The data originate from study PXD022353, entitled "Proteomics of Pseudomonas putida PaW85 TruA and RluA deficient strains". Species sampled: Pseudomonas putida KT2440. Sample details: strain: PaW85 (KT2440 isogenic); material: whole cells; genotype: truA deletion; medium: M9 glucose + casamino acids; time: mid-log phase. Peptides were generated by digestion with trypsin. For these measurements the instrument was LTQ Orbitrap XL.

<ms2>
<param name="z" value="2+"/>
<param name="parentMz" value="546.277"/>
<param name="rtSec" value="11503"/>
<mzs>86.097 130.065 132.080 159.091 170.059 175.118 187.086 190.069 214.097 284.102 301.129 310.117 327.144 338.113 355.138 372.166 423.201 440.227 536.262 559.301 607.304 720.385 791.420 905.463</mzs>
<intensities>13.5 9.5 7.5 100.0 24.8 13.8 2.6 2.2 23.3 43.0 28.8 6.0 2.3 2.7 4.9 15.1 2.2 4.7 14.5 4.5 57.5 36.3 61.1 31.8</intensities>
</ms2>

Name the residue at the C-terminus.
Arginine (R)

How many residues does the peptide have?
9 residues in total.

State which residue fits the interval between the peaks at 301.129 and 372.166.
The difference is 71.037, which corresponds to alanine (A), residue mass 71.037.

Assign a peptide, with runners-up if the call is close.
WNALAMVMR - very high, 99%

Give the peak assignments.
159.091 = Imm-W, 791.420 = y7, 607.304 = y5, 284.102 = b2-NH3, 720.385 = y6, 905.463 = y8, 301.129 = b2, 372.166 = b3, 536.262 = y4, 175.118 = y1, 86.097 = Imm-L/I, 355.138 = b3-NH3